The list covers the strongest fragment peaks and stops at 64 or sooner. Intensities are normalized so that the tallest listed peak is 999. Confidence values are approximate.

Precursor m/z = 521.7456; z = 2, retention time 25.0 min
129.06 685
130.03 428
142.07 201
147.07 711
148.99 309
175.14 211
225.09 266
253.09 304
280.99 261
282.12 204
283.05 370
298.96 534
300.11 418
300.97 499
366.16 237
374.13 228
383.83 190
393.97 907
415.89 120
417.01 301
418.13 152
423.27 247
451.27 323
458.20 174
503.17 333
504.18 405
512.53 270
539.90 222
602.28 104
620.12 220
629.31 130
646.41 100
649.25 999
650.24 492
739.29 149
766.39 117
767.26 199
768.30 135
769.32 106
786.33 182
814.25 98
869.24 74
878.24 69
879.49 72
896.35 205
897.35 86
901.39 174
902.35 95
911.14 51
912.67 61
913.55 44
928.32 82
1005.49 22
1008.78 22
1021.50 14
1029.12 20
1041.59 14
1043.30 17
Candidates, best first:
  [Acetyl]-VDHPEFEK: 0.99
Theoretical neutral mass: 1041.4767 Da
Error: -0.1 ppm
Intensity explained: 48%
Measured neutral mass: 1041.477 Da
Order not shown by the fragments: P4-E5
Annotation: y5 (649.25), b3 or y6++ (393.97), y1 (147.07), y1-H2O (129.06), y5 13C (650.24), y7++ (451.27), precursor-H2O++ (512.53), y3 (423.27), a3 (366.16), b5 (620.12), b7 (896.35), b1 (142.07), b6 (767.26), y6 (786.33), y7 (901.39), a6 (739.29), b5-H2O (602.28), y7 13C (902.35), b7 13C (897.35), b7-H2O (878.24)

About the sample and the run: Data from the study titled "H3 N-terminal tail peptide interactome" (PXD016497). Taxon: Xenopus laevis. Sample details: material: egg extract; extract: biotinylated H3.3 N-terminal tail peptide pull-down, streptavidin beads. The digesting enzyme was trypsin. MS/MS on Orbitrap Fusion, fragmentation by HCD. Fragment tolerance: 0.5 m/z.